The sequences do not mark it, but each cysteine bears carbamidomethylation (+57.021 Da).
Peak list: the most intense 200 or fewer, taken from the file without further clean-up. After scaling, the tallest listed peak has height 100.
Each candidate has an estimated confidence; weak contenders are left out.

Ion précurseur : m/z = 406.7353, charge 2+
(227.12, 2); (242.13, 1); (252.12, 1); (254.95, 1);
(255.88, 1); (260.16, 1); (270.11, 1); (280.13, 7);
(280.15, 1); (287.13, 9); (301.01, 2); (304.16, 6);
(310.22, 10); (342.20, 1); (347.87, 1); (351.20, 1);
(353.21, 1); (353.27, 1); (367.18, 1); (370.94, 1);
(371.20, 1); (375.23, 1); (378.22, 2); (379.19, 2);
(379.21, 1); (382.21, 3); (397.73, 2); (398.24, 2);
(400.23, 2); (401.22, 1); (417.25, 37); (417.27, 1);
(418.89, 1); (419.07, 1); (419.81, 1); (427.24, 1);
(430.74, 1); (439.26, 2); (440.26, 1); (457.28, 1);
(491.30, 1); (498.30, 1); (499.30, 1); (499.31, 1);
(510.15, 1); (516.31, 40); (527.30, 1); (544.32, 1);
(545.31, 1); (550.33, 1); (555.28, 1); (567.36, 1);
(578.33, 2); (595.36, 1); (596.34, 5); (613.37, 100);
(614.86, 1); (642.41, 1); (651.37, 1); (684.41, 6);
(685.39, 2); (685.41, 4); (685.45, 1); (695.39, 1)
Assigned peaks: 280.13 (b3-17) | 287.13 (y2-17) | 304.16 (y2) | 310.22 (int PVI) | 342.20 (int VIE) | 378.22 (b4-18) | 379.19 (b4-17) | 397.73 (parent-18^2) | 417.25 (y3) | 491.30 (b5-18) | 498.30 (y4-18) | 516.31 (y4) | 595.36 (y5-18) | 596.34 (y5-17) | 613.37 (y5) | 684.41 (y6) | 685.41 (y6 isotope)
Suggested sequence: QAPVIER, probability 99%
Mods: none; Molecular formula: C35H61N11O11; Calculated monoisotopic mass: 811.4552 Da; Share of listed intensity explained: 82%; Source protein: RNA polymerase sigma factor RpoD (rpoD, Q57C32); Protein positions: 203-209; Species: Brucella abortus; Measured neutral mass: 811.456 Da; Stretches of unproven order: E6-R7

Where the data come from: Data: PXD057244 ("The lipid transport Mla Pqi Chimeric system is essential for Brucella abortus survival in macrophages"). Source organism: Brucella abortus. Sample conditions: material: cell lysate; extract: Strep-tag affinity pull-down of MpcA (MagStrep XT beads). Proteolytic enzyme: trypsin. Spectrometer: timsTOF Pro.